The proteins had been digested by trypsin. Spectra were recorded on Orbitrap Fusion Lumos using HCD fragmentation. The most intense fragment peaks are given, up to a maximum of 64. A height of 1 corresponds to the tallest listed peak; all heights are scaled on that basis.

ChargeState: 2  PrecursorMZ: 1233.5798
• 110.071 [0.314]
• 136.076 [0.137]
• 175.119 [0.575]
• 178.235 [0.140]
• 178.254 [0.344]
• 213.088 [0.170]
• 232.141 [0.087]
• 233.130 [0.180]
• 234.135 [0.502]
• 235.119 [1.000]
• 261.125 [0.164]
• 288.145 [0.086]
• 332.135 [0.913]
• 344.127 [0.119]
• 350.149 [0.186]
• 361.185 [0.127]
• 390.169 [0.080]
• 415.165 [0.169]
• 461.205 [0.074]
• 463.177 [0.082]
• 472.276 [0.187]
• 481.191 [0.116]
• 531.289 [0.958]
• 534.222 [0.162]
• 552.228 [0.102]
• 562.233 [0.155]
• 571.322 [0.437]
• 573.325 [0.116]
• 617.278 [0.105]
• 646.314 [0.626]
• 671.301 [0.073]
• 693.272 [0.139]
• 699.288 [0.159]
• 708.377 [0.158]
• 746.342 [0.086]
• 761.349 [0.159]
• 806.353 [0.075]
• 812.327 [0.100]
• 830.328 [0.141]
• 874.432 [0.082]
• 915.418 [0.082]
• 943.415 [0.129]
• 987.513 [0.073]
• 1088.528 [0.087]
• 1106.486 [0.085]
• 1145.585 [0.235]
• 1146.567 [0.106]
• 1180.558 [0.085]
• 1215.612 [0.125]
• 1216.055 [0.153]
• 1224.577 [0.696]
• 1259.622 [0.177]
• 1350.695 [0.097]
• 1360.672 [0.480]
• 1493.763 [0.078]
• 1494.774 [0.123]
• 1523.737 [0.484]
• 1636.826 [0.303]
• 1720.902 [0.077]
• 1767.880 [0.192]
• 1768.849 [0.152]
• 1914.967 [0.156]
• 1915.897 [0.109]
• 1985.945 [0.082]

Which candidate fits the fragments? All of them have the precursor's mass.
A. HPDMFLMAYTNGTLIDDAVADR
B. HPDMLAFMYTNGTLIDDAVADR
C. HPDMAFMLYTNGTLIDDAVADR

The answer is HPDMAFMLYTNGTLIDDAVADR, option C. b and y ions matched to peaks: 17 for A, 17 for B and 22 for C.

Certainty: firm
Interpreted peaks:
m/z 110.071: immonium H
m/z 136.076: immonium Y
m/z 175.119: y1
m/z 213.088: PD internal
m/z 235.119: b2
m/z 332.135: b3-H2O
m/z 344.127: PDM internal
m/z 350.149: b3
m/z 361.185: y3
m/z 415.165: PDMA internal
m/z 463.177: b4-H2O
m/z 481.191: b4
m/z 531.289: y5
m/z 534.222: b5-H2O
m/z 552.228: b5
m/z 562.233: PDMAF internal
m/z 646.314: y6
m/z 671.301: a6
m/z 693.272: PDMAFM internal
m/z 699.288: b6
m/z 761.349: y7
m/z 812.327: b7-H2O
m/z 830.328: b7
m/z 874.432: y8
m/z 915.418: a8
m/z 943.415: b8
m/z 987.513: y9
m/z 1106.486: b9
m/z 1145.585: y11
m/z 1224.577: p-H2O++
m/z 1259.622: y12
m/z 1360.672: y13
m/z 1523.737: y14
m/z 1636.826: y15
m/z 1767.880: y16
m/z 1985.945: y18